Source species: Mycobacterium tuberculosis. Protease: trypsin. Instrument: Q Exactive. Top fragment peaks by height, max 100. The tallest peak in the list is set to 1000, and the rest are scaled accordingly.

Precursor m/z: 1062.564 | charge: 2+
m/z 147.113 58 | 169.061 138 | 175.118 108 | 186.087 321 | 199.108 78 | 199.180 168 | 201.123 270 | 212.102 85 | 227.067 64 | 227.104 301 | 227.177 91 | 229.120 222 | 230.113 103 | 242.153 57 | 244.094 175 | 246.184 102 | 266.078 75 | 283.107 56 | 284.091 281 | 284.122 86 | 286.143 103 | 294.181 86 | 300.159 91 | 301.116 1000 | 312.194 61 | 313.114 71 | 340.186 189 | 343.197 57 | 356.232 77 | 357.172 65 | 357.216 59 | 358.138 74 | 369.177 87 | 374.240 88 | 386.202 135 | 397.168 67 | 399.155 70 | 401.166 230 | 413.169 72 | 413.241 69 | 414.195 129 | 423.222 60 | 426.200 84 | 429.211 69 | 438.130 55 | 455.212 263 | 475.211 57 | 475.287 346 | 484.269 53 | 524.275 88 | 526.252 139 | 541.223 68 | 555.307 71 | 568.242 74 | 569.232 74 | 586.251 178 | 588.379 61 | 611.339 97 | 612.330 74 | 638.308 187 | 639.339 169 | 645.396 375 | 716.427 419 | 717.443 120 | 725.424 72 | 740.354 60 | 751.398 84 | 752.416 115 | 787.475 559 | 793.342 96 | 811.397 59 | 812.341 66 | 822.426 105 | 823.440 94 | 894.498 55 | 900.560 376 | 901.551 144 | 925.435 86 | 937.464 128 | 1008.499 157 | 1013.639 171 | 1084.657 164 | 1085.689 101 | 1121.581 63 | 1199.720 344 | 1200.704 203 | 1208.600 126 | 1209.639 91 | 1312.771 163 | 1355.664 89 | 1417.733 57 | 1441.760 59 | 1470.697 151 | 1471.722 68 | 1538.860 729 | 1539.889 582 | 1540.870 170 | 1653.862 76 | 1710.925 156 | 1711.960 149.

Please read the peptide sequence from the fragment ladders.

Precursor record: m/z 1062.564 | charge 2+ | neutral mass 2123.113 Da.

The y ions, taken from the C-terminus, build up from water plus a proton (19.018):
y1 147.113: +128.095 = K
y2 246.184: +99.071 = V
y3 374.240: +128.056 = Q
y4 475.287: +101.047 = T
y5 588.379: +113.092 = L/I
y6 645.396: +57.017 = G
y7 716.427: +71.031 = A
y8 787.475: +71.048 = A
y9 900.560: +113.085 = L/I
y10 1013.639: +113.079 = L/I
y11 1084.657: +71.018 = A
y13 1312.771: +228.114 = a gap that could be D + L/I, or E + V
y15 1538.860: +226.089 = a gap that could be E + P
y17 1710.925: +172.065 = a gap that could be A + T, or D + G
Difference between MH+ and the last y ion: 413.20 = residues not identified by this step

b ladder as read from the N-terminus, with a proton (1.007) as the base:
b2 186.087: +185.080 = a gap that could be A + N, or G + Q
b3 301.116: +115.029 = D
b4 414.195: +113.079 = L/I
b6 586.251: +172.056 = a gap that could be D + G
b8 812.341: +226.090 = a gap that could be E + P
b9 925.435: +113.094 = L/I

Across the two ladders, b 925.435 to the complement of y 1084.657: 115.04 = D

These singly charged ions give only part of the sequence: [gap 185.080]DL[gap 172.056][gap 226.090]LDALLAAGLTQVK. I and L are not distinguished.

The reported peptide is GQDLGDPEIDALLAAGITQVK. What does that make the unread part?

185.080 Da is GQ, whose residues add up to 185.080.
172.056 Da is GD, whose residues add up to 172.048.
226.090 Da is PE, whose residues add up to 226.095.
Peptide mass: 2123.111 Da (calculated).

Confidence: near certain
Interpreted peaks: 147.11 [y1], 169.06 [b2-NH3], 186.09 [b2], 199.11 [PE-CO internal], 199.18 [LL-CO internal], 201.12 [DL-CO internal], 212.10 [TQ-H2O internal], 227.10 [PE internal], 227.18 [LL internal], 229.12 [DL internal], 230.11 [TQ internal], 242.15 [AGI internal], 244.09 [QD internal], 246.18 [y2], 283.11 [b3-H2O], 284.09 [b3-NH3], 286.14 [DLG internal], 300.16 [IDA internal], 301.12 [b3], 340.19 [PEI internal], 343.20 [ITQ internal], 356.23 [y3-H2O], 357.22 [y3-NH3], 374.24 [y3], 386.20 [a4], 397.17 [b4-NH3], 399.16 [GDPE internal], 401.17 [DLGD internal], 413.24 [IDAL internal], 414.20 [b4], 455.21 [DPEI internal], 475.29 [y4], 526.25 [PEIDA internal], 568.24 [b6-H2O], 586.25 [b6], 588.38 [y5], 639.34 [PEIDAL internal], 645.40 [y6], 716.43 [y7], 787.48 [y8], 812.34 [b8], 900.56 [y9], 925.44 [b9], 1013.64 [y10], 1084.66 [y11], 1199.72 [y12], 1312.77 [y13], 1538.86 [y15], 1710.93 [y17]